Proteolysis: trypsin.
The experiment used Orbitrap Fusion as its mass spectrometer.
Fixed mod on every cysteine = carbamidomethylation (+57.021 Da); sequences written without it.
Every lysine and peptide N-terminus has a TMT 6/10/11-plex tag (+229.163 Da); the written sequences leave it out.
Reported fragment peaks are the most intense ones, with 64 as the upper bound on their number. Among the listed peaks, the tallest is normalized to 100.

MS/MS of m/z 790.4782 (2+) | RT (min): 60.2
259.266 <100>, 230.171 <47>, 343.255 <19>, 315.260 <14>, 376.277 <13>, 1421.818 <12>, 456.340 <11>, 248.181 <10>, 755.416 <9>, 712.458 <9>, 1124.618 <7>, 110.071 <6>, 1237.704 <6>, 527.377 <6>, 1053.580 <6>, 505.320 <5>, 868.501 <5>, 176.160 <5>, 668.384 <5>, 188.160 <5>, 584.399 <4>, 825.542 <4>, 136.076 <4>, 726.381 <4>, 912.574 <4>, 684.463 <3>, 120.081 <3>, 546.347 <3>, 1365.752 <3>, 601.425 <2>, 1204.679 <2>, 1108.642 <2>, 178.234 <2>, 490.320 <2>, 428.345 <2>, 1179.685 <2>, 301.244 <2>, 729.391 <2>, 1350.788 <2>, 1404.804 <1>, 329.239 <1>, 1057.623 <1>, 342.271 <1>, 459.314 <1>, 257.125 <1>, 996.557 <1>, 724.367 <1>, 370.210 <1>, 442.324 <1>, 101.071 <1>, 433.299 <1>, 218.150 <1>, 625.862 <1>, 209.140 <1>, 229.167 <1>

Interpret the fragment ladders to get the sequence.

The precursor at m/z 790.4782, charge 2+, has a neutral mass of 1578.942 Da.

y ladder, starting at 19.018 for water plus a proton, read from the C-terminus:
y1 376.277: +357.259 = K(+229.16)
y2 505.320: +129.043 = E
y3 668.384: +163.064 = Y
y4 755.416: +87.032 = S
y5 868.501: +113.085 = L/I
y6 996.557: +128.056 = Q
y7 1053.580: +57.023 = G
y8 1124.618: +71.038 = A
y9 1237.704: +113.086 = L/I
From the final y ion to the full peptide (MH+): 342.25 = L/I with the terminal +229.16

Starting from a proton (1.007), the b series reads from the N-terminus:
b1 343.255: +342.248 = L/I with the terminal +229.16
b2 456.340: +113.085 = L/I
b3 527.377: +71.037 = A
b4 584.399: +57.022 = G
b5 712.458: +128.059 = Q
b6 825.542: +113.084 = L/I
b7 912.574: +87.032 = S
b9 1204.679: +292.105 = possibly E + Y (order not shown)
From the final b ion to the whole peptide (MH+ minus water): 357.26 = K(+229.16)

matched_peptide = IIAGQLSYEK; calculated_mass = 1578.939 Da. Telling L from I takes more than these masses.

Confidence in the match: 99%
Fragment annotation: y1 at 376.277 | y2 at 505.320 | y3 at 668.384 | y4 at 755.416 | y5 at 868.501 | y6 at 996.557 | y7 at 1053.580 | y8 at 1124.618 | y9 at 1237.704 | b1 at 343.255 | b2 at 456.340 | b3 at 527.377 | b4 at 584.399 | b5 at 712.458 | b6 at 825.542 | b7 at 912.574 | b9 at 1204.679 | b8-H2O at 1057.623 | a1 at 315.260 | a2 at 428.345 | a5 at 684.463 | internal AGQ at 257.125 | internal IAGQ at 370.210 | immonium Q at 101.071 | immonium Y at 136.076 | whole tag at 230.171